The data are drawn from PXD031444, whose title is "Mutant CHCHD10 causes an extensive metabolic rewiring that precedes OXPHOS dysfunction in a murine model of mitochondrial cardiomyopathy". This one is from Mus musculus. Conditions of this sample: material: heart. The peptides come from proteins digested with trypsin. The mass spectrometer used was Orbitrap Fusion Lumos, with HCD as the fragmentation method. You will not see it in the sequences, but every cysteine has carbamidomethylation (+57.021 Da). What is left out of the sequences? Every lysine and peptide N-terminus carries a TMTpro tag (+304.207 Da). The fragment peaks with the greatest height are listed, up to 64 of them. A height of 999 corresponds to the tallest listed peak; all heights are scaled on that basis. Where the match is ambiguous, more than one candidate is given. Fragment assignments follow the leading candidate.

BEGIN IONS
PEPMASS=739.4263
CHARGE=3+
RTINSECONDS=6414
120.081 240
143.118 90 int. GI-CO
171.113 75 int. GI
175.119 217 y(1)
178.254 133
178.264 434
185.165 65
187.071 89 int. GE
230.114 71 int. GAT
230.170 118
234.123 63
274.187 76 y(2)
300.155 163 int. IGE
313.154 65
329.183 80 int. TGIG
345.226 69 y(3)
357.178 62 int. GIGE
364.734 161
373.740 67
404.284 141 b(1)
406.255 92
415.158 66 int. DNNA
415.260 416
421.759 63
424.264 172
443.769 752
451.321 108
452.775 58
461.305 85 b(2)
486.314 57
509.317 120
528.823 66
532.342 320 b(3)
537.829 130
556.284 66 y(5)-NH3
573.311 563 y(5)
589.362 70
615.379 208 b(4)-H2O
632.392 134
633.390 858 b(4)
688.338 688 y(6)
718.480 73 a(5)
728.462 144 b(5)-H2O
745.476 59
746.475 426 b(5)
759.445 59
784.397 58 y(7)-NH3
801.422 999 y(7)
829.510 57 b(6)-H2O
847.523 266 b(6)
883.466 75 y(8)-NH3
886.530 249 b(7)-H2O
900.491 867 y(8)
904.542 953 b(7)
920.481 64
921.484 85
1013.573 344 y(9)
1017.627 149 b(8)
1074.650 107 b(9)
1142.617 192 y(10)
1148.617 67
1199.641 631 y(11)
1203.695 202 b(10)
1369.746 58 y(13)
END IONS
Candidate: VGATLTGIGELVLDNNAVR, probability 0.99
Error: +3.3 ppm
Share of listed intensity explained: 72%
Cleavages seen: 17 of 18
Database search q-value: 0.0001
Protein: Mitochondrial ubiquitin ligase activator of NFKB 1 (Mul1, Q8VCM5)
Species: Mus musculus
Precursor neutral mass: 2215.257 Da
Residues the ladder does not order: none